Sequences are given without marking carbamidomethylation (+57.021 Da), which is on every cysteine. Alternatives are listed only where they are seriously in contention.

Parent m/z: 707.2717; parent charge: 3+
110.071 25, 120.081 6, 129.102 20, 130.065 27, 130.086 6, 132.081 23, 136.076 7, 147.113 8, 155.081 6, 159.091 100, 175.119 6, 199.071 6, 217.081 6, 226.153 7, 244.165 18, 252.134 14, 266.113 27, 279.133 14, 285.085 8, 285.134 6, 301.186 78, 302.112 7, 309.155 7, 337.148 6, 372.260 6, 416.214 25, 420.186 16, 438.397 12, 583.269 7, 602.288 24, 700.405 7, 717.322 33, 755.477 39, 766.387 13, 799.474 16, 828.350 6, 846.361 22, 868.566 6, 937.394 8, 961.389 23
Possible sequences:
* Q[+0.9840]GPATGDDDDWDEDWDGPK (80%)
* QGPATGDDDDWDEDWDGPK via the M+1 peak (10%)
Deamidation and a 13C precursor both add about 1 Da.
From protein: Sorting nexin-9 (SNX9, Q9Y5X1) | Observed mass: 2118.793 Da
Assigned peaks (best match):
m/z 147.113: y1
m/z 244.165: y2
m/z 301.186: y3
m/z 416.214: y4
m/z 602.288: y5
m/z 717.322: y6
m/z 846.361: y7
m/z 961.389: y8
m/z 129.102: y1-H2O
m/z 130.086: y1-NH3
m/z 226.153: y2-H2O
m/z 828.350: y7-H2O
m/z 266.113: b3-H2O
m/z 337.148: b4-H2O
m/z 155.081: int(GP)
m/z 302.112: int(DW)
m/z 159.091: imm W

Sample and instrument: Sample source (organism): Homo sapiens. Fragmentation type: HCD.